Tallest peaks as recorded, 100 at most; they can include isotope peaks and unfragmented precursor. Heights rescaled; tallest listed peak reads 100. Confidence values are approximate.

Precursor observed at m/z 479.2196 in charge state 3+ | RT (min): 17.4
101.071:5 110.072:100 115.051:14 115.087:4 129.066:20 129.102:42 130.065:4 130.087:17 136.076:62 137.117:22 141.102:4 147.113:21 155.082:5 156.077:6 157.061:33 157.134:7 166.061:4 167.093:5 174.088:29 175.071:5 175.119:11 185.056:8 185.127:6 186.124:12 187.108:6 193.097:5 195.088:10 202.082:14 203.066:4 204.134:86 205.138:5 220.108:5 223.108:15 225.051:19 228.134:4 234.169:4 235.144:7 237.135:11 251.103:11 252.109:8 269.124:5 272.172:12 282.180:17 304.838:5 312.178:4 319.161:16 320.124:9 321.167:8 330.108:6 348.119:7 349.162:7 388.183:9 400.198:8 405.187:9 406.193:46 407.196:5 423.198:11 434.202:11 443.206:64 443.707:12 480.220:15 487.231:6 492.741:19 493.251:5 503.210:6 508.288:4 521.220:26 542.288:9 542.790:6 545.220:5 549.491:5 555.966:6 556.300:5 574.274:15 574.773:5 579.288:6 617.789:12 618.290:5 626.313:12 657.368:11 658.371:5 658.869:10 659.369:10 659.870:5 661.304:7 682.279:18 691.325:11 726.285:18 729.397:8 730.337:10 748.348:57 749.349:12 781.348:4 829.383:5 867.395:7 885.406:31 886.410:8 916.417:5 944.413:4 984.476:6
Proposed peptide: NSSYVHGGLDSN(deam)GK
Chance of being right: 0.99
Modified residues: deamidation on N12
Chemical formula: C59H90N18O24
Mass error: -0.4 ppm
Matched intensity: 69%
Backbone bonds with an ion: 12 of 13
Species: Homo sapiens
Precursor neutral mass: 1434.637 Da
Matched peaks: 147.113 -> y1+, 204.134 -> y2+, 319.161 -> y3+, 406.193 -> y4+, 521.220 -> y5+, 691.325 -> y7+, 748.348 -> y8+, 885.406 -> y9+, 443.206 -> y9++, 984.476 -> y10+, 492.741 -> y10++, 574.274 -> y11++, 617.789 -> y12++, 661.304 -> y13++, 202.082 -> b2+, 129.102 -> y1-H2O+, 130.087 -> y1-NH3+, 186.124 -> y2-H2O+, 187.108 -> y2-NH3+, 388.183 -> y4-H2O+, 195.088 -> y4-NH3++, 503.210 -> y5-H2O+, 252.109 -> y5-H2O++, 730.337 -> y8-H2O+, 867.395 -> y9-H2O+, 434.202 -> y9-H2O++, 185.056 -> b2-NH3+, 174.088 -> a2+, 115.051 -> internal GG, 157.061 -> internal SS-H2O, 175.071 -> internal SS, 203.066 -> internal DS, 223.108 -> internal SY-CO, 228.134 -> internal GGL, 237.135 -> internal VH, 251.103 -> internal SY, 400.198 -> internal YVH, 487.231 -> internal SYVH, 110.072 -> immonium H, 136.076 -> immonium Y, 205.138 -> y2+ 13C, 407.196 -> y4+ 13C, 443.707 -> y9++ 13C, 574.773 -> y11++ 13C, 618.290 -> y12++ 13C, 749.349 -> y8+ 13C, 886.410 -> y9+ 13C

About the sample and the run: The sample originates from Homo sapiens. Recorded for this sample: strain: HEK293; material: cells; method: SILAC labelling; fraction: 13. Protease for the digest: trypsin. Fragmentation was carried out by HCD.